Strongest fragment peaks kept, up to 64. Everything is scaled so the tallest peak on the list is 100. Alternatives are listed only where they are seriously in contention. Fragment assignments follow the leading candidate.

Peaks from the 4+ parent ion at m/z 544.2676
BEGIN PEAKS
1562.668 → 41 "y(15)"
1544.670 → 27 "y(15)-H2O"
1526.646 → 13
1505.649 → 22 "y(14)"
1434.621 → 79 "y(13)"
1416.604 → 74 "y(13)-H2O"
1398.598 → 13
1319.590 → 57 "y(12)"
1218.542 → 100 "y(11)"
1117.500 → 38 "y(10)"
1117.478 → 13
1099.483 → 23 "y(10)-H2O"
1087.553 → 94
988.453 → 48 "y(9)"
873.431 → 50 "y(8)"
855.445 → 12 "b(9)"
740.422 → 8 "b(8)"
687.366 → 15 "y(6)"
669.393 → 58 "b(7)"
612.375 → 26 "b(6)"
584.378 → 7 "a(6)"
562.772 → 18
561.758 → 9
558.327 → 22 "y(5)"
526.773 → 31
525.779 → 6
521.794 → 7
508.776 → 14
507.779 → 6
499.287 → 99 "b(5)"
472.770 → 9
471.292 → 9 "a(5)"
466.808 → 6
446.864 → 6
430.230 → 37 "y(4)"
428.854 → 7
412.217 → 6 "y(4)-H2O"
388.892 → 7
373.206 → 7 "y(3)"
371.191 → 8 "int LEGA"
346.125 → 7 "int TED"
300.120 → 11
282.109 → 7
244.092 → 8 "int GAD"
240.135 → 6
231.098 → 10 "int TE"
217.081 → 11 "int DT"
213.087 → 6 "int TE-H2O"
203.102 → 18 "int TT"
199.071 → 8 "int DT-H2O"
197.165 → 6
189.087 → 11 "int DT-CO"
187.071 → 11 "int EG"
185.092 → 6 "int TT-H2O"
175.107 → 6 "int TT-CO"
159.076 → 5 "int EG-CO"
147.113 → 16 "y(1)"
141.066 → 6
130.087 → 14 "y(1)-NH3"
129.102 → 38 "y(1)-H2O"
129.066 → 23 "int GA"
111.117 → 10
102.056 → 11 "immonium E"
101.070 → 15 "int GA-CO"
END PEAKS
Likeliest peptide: KLEGALGADTTEDGEEKGPEK
Chance of being right: 0.99
Molecular formula: C90H148N24O38 | Calculated mass: 2173.0386 Da | Precursor mass error: +1.2 ppm | Explained intensity: 78% | Backbone bonds with an ion: 14 of 20 | Protein's organism: Mus musculus | Neutral mass: 2173.041 Da

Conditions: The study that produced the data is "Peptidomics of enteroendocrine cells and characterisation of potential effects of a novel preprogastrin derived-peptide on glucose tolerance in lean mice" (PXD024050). Sample organism: Mus musculus. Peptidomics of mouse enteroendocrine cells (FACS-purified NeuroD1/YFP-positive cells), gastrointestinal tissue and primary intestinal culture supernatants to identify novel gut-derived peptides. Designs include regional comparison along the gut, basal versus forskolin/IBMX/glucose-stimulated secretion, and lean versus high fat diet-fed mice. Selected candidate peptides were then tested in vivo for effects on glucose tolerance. No digest: the peptides were measured without adding a protease. Mass spectrometer used: Q Exactive.